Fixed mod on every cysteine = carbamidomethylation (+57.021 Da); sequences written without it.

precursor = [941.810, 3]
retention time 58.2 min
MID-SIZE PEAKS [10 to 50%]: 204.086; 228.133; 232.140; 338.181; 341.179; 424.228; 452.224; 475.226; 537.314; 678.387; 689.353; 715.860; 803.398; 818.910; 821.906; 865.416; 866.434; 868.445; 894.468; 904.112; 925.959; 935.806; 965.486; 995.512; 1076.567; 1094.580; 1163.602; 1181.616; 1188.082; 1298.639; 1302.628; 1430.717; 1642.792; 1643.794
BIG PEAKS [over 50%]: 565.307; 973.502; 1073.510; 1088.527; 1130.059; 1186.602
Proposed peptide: INSHLITDTVSPDKDVDGLNTINEGR (99%)
Elemental formula: C118H195N35O45
Calculated monoisotopic mass: 2822.4046 Da
Share of listed intensity explained: 95%
Bonds covered: 18 of 25
Observed mass: 2822.408 Da
Ion assignments:
- 232.140: y2
- 475.226: y4
- 689.353: y6
- 803.398: y7
- 973.502: y9
- 1088.527: y10
- 1302.628: y12
- 1430.717: y13
- 715.860: y13++
- 1642.792: y15
- 821.906: y15++
- 865.416: y16++
- 965.486: y18++
- 1073.510: y20++
- 1130.059: y21++
- 1186.602: y22++
- 1298.639: y24++
- 904.112: y25+++
- 228.133: b2
- 452.224: b4
- 565.307: b5
- 678.387: b6
- 894.468: b8
- 995.512: b9
- 1094.580: b10
- 1181.616: b11
- 818.910: b15++
- 868.445: b16++
- 925.959: b17++
- 1076.567: b10-H2O
- 1163.602: b11-H2O
- 424.228: a4
- 537.314: a5
- 935.806: precursor-H2O+++
- 338.181: int SHL
- 341.179: int PDK
- 1643.794: y15 M+1

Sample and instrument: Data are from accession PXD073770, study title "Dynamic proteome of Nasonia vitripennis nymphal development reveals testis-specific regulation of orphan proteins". Organism(s): Nasonia vitripennis. Digestion was done with trypsin. The instrument in this experiment was Q Exactive HF.